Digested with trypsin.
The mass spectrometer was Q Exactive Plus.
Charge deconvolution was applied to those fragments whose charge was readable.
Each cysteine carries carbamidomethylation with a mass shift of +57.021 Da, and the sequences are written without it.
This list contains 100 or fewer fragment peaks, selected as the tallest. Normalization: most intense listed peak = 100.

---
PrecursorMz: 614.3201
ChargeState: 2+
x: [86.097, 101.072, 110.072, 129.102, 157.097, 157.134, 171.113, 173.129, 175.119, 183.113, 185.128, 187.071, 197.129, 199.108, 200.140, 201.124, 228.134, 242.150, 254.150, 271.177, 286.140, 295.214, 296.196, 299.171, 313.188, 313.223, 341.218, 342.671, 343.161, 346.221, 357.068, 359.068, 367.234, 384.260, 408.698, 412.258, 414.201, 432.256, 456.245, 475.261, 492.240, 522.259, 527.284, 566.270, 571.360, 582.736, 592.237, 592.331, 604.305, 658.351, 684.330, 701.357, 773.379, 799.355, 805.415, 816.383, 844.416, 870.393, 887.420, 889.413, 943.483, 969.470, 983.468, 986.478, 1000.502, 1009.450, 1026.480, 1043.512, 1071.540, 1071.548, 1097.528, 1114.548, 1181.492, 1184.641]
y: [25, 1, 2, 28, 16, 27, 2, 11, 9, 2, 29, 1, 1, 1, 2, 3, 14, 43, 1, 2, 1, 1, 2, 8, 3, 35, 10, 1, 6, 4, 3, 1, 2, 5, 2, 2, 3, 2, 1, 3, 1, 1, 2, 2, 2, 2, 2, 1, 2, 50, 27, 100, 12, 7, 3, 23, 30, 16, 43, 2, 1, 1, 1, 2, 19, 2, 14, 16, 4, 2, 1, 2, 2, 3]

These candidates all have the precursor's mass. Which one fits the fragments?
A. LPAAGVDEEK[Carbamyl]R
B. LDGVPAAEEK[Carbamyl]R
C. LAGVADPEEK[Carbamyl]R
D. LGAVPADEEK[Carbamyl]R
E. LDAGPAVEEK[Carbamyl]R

C, namely LAGVADPEEK[Carbamyl]R.

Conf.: 0.90
Annotated peaks: 86.097 immonium L/I | 129.102 GV-CO internal | 157.097 GV internal | 157.134 a2 | 171.113 VA internal | 175.119 y1 | 185.128 b2 | 187.071 AD internal | 228.134 AGV internal | 242.150 b3 | 286.140 VAD internal | 299.171 AGVA internal | 313.223 a4 | 341.218 b4 | 342.671 y5-NH3^2+ | 343.161 GVAD internal | 346.221 y2 | 384.260 a5 | 408.698 y6^2+ | 412.258 b5 | 475.261 y3 | 522.259 y9^2+ | 527.284 b6 | 604.305 y4 | 684.330 y5-NH3 | 701.357 y5 | 799.355 y6-NH3 | 816.383 y6 | 870.393 y7-NH3 | 887.420 y7 | 969.470 y8-NH3 | 1026.480 y9-NH3 | 1043.512 y9 | 1097.528 y10-NH3 | 1114.548 y10